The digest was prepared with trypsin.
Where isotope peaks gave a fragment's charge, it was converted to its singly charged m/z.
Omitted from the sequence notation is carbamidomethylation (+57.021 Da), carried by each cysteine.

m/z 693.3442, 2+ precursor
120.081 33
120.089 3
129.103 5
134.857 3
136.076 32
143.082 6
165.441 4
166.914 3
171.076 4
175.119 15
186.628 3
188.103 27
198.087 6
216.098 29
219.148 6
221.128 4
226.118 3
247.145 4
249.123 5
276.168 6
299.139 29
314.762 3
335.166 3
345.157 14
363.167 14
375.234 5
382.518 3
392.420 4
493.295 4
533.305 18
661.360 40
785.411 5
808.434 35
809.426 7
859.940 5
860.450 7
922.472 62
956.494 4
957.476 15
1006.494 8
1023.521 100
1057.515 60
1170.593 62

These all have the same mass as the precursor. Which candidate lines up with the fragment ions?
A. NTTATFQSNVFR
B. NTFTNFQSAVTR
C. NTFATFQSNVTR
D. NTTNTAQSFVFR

B; NTFTNFQSAVTR. Matching b and y ions: 3 for A, 11 for B, 7 for C and 3 for D.

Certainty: confident, 99%
Peak annotations:
imm F: 120.081
y1+: 175.119
a2+: 188.103
b2-H2O+: 198.087
b2+: 216.098
internal TF-CO: 221.128
internal TF: 249.123
y2+: 276.168
a3+: 335.166
b3-H2O+: 345.157
b3+: 363.167
y3+: 375.234
y5+: 533.305
y6+: 661.360
y7+: 808.434
y8+: 922.472
y9-NH3+: 1006.494
y9+: 1023.521
y10+: 1170.593